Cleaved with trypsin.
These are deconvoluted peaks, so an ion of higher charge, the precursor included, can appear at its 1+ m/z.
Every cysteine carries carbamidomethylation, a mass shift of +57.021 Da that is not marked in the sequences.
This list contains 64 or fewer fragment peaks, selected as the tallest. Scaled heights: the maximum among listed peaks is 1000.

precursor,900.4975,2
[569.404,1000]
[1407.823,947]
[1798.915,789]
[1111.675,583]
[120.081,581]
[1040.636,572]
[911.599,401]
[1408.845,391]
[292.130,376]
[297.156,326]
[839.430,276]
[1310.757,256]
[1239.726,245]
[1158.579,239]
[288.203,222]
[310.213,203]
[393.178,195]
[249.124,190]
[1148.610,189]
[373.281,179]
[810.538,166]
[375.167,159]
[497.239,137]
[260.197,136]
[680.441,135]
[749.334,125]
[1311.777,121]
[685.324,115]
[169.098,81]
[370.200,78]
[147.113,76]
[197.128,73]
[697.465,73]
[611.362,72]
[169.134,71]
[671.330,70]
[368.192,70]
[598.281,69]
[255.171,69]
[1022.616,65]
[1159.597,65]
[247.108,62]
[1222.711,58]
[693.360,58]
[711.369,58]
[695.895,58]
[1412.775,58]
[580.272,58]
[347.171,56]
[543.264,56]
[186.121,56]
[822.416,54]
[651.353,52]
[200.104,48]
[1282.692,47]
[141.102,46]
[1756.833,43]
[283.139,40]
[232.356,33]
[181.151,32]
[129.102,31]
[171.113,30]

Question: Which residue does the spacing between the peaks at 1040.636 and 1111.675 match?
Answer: The distance between the peaks is 71.039, which fits the residue mass of alanine (A), 71.037.

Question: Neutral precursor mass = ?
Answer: (m/z − 1.00728) × 2 = 1798.980 Da.

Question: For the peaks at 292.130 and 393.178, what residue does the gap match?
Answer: That is a gap of 101.048, so it matches threonine (T) (residue mass 101.048).

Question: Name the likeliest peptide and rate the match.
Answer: SGFTPAQAETLQPVLIK (confidence 0.99)

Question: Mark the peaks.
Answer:
- 147.113: y1
- 260.197: y2
- 373.281: y3
- 569.404: y5
- 697.465: y6
- 810.538: y7
- 911.599: y8
- 1040.636: y9
- 1111.675: y10
- 1239.726: y11
- 1407.823: y13
- 292.130: b3
- 393.178: b4
- 129.102: y1-H2O
- 680.441: y6-NH3
- 1022.616: y9-H2O
- 1222.711: y11-NH3
- 611.362: y11-H2O++
- 695.895: y13-NH3++
- 375.167: b4-H2O
- 141.102: internal PA-CO
- 169.098: internal PA
- 169.134: internal PV-CO
- 197.128: internal PV
- 200.104: internal AQ
- 249.124: internal FT
- 297.156: internal PAQ
- 310.213: internal PVL
- 368.192: internal PAQA
- 497.239: internal PAQAE
- 598.281: internal PAQAET
- 120.081: immonium F